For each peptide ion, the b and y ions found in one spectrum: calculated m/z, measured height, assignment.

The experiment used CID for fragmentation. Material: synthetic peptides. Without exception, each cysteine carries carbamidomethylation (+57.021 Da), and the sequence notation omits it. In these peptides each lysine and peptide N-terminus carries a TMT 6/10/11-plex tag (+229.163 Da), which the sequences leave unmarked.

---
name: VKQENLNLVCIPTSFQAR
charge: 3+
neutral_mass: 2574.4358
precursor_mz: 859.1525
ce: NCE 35
peaks:
  748.964: 100  # b(9)++
  806.416: 100  # y(7)
  642.887: 92  # b(7)++
  699.429: 75  # b(8)++
  828.979: 64  # b(10)++
  1079.530: 55  # y(9)
  885.521: 27  # b(11)++
  1178.599: 22  # y(10)
  529.324: 17  # b(5)++
  585.866: 17  # b(6)++
  814.555: 17  # b(3)
  919.500: 14  # y(8)
  472.302: 9  # b(4)++
  1291.683: 6  # y(11)
  1201.169: 5  # b(17)++
  1405.726: 5  # y(12)
  521.283: 4  # y(4)
  608.315: 4  # y(5)
  686.497: 4  # b(2)
  709.363: 4  # y(6)
  1124.109: 4  # y(17)++
  1170.725: 4  # b(6)
  1165.651: 3  # b(16)++
  1496.920: 3  # b(9)
  343.752: 2  # b(2)++
  403.711: 2  # y(7)++
  943.598: 2  # b(4)
  984.571: 2  # b(13)++
  1057.641: 2  # b(5)
  1284.768: 2  # b(7)
  1397.852: 2  # b(8)
  329.239: 1  # b(1)
  374.215: 1  # y(3)
  407.781: 1  # b(3)++
  816.930: 1  # y(14)++
  1632.853: 1  # y(14)
  1770.035: 1  # b(11)

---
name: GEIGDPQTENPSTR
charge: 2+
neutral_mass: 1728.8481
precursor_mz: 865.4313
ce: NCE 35
peaks:
  1029.496: 100  # y(9)
  701.367: 88  # b(5)
  574.294: 8  # y(5)
  416.234: 6  # b(2)
  1156.568: 5  # b(9)
  1270.611: 4  # b(10)
  529.318: 3  # b(3)
  1201.544: 3  # y(11)
  1314.628: 3  # y(12)
  460.251: 2  # y(4)
  586.340: 2  # b(4)
  703.337: 1  # y(6)
  804.385: 1  # y(7)
  926.478: 1  # b(7)

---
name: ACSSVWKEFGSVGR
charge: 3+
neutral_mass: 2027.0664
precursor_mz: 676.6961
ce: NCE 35
peaks:
  703.879: 100  # b(8)++
  927.485: 64  # b(13)++
  622.331: 51  # y(6)
  639.357: 49  # b(7)++
  864.440: 49  # y(13)++
  849.440: 43  # b(11)++
  647.859: 31  # y(9)++
  777.413: 28  # b(9)++
  805.924: 23  # b(10)++
  734.370: 18  # b(5)
  635.302: 16  # b(4)
  554.819: 15  # y(8)++
  784.425: 14  # y(12)++
  475.262: 13  # y(5)
  751.373: 13  # y(7)
  301.207: 12  # b(1)
  376.190: 10  # y(7)++
  740.909: 9  # y(11)++
  898.974: 7  # b(12)++
  461.238: 6  # b(2)
  548.270: 6  # b(3)
  697.393: 6  # y(10)++
  920.450: 6  # b(6)
  1108.631: 5  # y(8)
  418.241: 4  # y(4)
  232.140: 2  # y(2)
  331.209: 2  # y(3)
  1294.711: 2  # y(9)
  1697.872: 1  # b(11)

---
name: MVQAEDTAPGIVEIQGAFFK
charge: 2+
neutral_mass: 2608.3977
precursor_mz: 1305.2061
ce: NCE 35
peaks:
  1534.883: 100  # y(12)
  1075.529: 71  # b(8)
  903.444: 56  # b(6)
  1004.492: 37  # b(7)
  1706.968: 24  # y(14)
  1267.725: 22  # y(9)
  1039.614: 19  # y(7)
  798.471: 18  # y(5)
  1168.656: 18  # y(8)
  788.417: 17  # b(5)
  1605.920: 15  # y(13)
  588.338: 14  # b(3)
  926.530: 13  # y(6)
  659.375: 11  # b(4)
  670.413: 11  # y(3)
  1342.687: 11  # b(11)
  1441.756: 10  # b(12)
  523.344: 8  # y(2)
  1570.798: 8  # b(13)
  460.279: 7  # b(2)
  1229.603: 7  # b(10)
  1811.941: 7  # b(15)
  1821.995: 7  # y(15)
  1437.830: 6  # y(11)
  1683.882: 6  # b(14)
  741.450: 5  # y(4)
  376.276: 4  # y(1)
  1172.582: 4  # b(9)
  1380.809: 4  # y(10)
  976.022: 3  # y(16)++
  1940.000: 3  # b(17)
  1951.037: 3  # y(16)
  767.945: 2  # y(12)++
  1011.541: 2  # y(17)++
  1125.104: 2  # y(19)++
  1868.963: 2  # b(16)
  719.419: 1  # y(11)++

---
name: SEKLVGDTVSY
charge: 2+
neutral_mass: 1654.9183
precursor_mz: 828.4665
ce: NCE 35
peaks:
  594.355: 100  # b(7)++
  644.879: 41  # b(8)++
  737.930: 39  # b(10)++
  694.414: 37  # b(9)++
  508.331: 12  # b(5)++
  1015.655: 6  # b(5)
  916.587: 4  # b(4)
  446.245: 3  # b(2)
  536.842: 3  # b(6)++
  1187.704: 3  # b(7)
  1210.688: 3  # y(9)
  803.503: 2  # b(3)
  1072.677: 1  # b(6)
  1288.751: 1  # b(8)

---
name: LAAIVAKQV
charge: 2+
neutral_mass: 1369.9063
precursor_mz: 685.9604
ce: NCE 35
peaks:
  563.392: 100  # b(7)++
  485.328: 63  # b(3)
  598.413: 52  # b(4)
  414.291: 44  # b(2)
  343.254: 43  # b(1)
  773.508: 43  # y(5)
  674.440: 34  # y(4)
  603.403: 23  # y(3)
  697.481: 21  # b(5)
  1028.667: 21  # y(8)
  886.592: 19  # y(6)
  957.629: 18  # y(7)
  768.518: 14  # b(6)
  387.258: 4  # y(5)++
  479.318: 1  # y(7)++
  1125.776: 1  # b(7)

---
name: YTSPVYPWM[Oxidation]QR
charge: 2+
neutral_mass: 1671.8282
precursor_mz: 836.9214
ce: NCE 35
peaks:
  940.498: 100  # b(6)
  581.313: 43  # b(3)
  777.434: 43  # b(5)
  1092.530: 43  # y(8)
  393.234: 29  # b(1)
  494.281: 29  # b(2)
  733.345: 29  # y(5)
  1280.609: 29  # y(10)
  896.408: 14  # y(6)
  1179.562: 14  # y(9)

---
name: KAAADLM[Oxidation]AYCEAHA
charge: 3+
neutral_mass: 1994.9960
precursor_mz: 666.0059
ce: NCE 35
peaks:
  885.452: 100  # b(12)++
  458.287: 76  # b(5)++
  849.933: 62  # b(11)++
  623.865: 33  # b(8)++
  705.397: 29  # b(9)++
  588.347: 24  # b(7)++
  785.412: 14  # b(10)++
  227.114: 10  # y(2)
  514.829: 10  # b(6)++
  587.224: 10  # y(5)
  821.325: 10  # y(7)
  1081.444: 10  # y(9)
  298.151: 5  # y(3)
  400.773: 5  # b(4)++
  634.258: 5  # y(11)++
  915.566: 5  # b(5)

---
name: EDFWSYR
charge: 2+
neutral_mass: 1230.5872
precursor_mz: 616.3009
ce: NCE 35
peaks:
  474.240: 100  # b(2)
  758.362: 92  # y(5)
  894.419: 27  # b(5)
  807.387: 19  # b(4)
  873.389: 11  # y(6)
  1057.483: 11  # b(6)
  359.213: 8  # b(1)
  621.308: 7  # b(3)
  338.182: 4  # y(2)
  425.214: 4  # y(3)
  611.294: 3  # y(4)
  175.119: 2  # y(1)

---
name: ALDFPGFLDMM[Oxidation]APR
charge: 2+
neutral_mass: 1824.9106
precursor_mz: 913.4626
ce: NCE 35
peaks:
  529.318: 100  # b(3)
  1297.607: 56  # y(11)
  1205.640: 41  # b(9)
  676.387: 26  # b(4)
  621.285: 24  # y(5)
  1150.538: 23  # y(10)
  414.291: 9  # b(2)
  301.207: 6  # b(1)
  849.396: 6  # y(7)
  1053.486: 6  # y(9)
  1412.634: 6  # y(12)
  977.529: 5  # b(7)
  1525.718: 5  # y(13)
  490.244: 4  # y(4)
  830.461: 4  # b(6)
  1090.613: 4  # b(8)
  1336.681: 4  # b(10)
  1554.753: 4  # b(12)
  736.312: 3  # y(6)
  1483.716: 3  # b(11)
  343.209: 2  # y(3)
  649.307: 2  # y(11)++
  773.440: 2  # b(5)
  1651.806: 2  # b(13)
  575.773: 1  # y(10)++
  706.820: 1  # y(12)++
  763.363: 1  # y(13)++

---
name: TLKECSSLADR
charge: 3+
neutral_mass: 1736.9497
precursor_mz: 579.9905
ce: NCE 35
peaks:
  782.426: 100  # b(10)++
  689.394: 12  # b(8)++
  175.119: 11  # y(1)
  632.852: 11  # b(7)++
  704.377: 11  # y(10)++
  724.913: 11  # b(9)++
  465.805: 9  # b(4)++
  401.284: 7  # b(3)++
  648.331: 7  # y(6)
  808.362: 7  # y(7)
  589.336: 6  # b(6)++
  545.820: 4  # b(5)++
  647.835: 4  # y(9)++
  331.218: 3  # b(1)
  444.302: 3  # b(2)
  561.299: 3  # y(5)
  1407.746: 3  # y(10)
  474.267: 2  # y(4)
  937.404: 2  # y(8)
  361.183: 1  # y(3)

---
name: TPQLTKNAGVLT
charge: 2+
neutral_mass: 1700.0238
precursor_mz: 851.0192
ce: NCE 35
peaks:
  734.948: 100  # b(10)++
  791.490: 68  # b(11)++
  685.414: 31  # b(9)++
  1370.820: 30  # y(11)
  685.914: 22  # y(11)++
  331.218: 14  # b(1)
  621.385: 12  # b(7)++
  656.903: 12  # b(8)++
  1032.625: 6  # y(8)
  564.363: 5  # b(6)++
  556.329: 4  # b(3)
  669.413: 4  # b(4)
  931.577: 4  # y(7)
  770.461: 3  # b(5)
  1145.709: 3  # y(9)
  573.358: 2  # y(9)++
  1127.719: 2  # b(6)
  332.218: 1  # y(3)
  1241.762: 1  # b(7)
  1312.799: 1  # b(8)
  1369.820: 1  # b(9)

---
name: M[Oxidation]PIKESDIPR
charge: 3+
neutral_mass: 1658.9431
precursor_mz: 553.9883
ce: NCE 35
peaks:
  638.355: 100  # b(7)++
  385.256: 81  # y(3)
  642.380: 30  # y(9)++
  694.897: 22  # b(8)++
  537.311: 20  # y(7)++
  377.206: 8  # b(1)
  587.342: 8  # b(3)
  743.423: 8  # b(9)++
  716.357: 6  # y(6)
  175.119: 5  # y(1)
  272.172: 5  # y(2)
  500.283: 4  # y(4)
  472.804: 2  # b(4)++
  593.853: 2  # y(8)++
  474.258: 1  # b(2)
  580.841: 1  # b(6)++

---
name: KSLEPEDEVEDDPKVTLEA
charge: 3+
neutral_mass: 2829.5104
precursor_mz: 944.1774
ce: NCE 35
peaks:
  629.358: 100  # b(7)++
  986.608: 76  # y(7)
  922.962: 58  # b(12)++
  865.448: 57  # b(11)++
  693.879: 33  # b(8)++
  743.414: 30  # b(9)++
  458.797: 27  # b(4)++
  916.587: 27  # b(4)
  807.935: 21  # b(10)++
  1101.635: 18  # y(8)
  1345.705: 14  # y(10)
  1199.651: 11  # b(15)++
  1216.662: 11  # y(9)
  571.845: 9  # b(6)++
  1150.117: 8  # b(14)++
  1573.816: 7  # y(12)
  445.281: 5  # y(6)++
  787.544: 5  # b(3)
  1257.709: 5  # b(7)
  1844.917: 5  # b(12)
  587.428: 4  # b(1)
  1250.175: 4  # b(16)++
  1444.773: 4  # y(11)
  394.276: 3  # b(3)++
  889.556: 3  # y(6)
  1142.682: 3  # b(6)
  1306.717: 3  # b(17)++
  1386.752: 3  # b(8)
  1485.820: 3  # b(9)
  337.734: 2  # b(2)++
  493.808: 2  # y(7)++
  507.323: 2  # b(5)++
  674.460: 2  # b(2)
  909.446: 2  # y(14)++
  957.973: 2  # y(15)++
  1013.640: 2  # b(5)
  1688.843: 2  # y(13)
  1729.890: 2  # b(11)
  1914.938: 2  # y(15)
  971.488: 1  # b(13)++
  1614.863: 1  # b(10)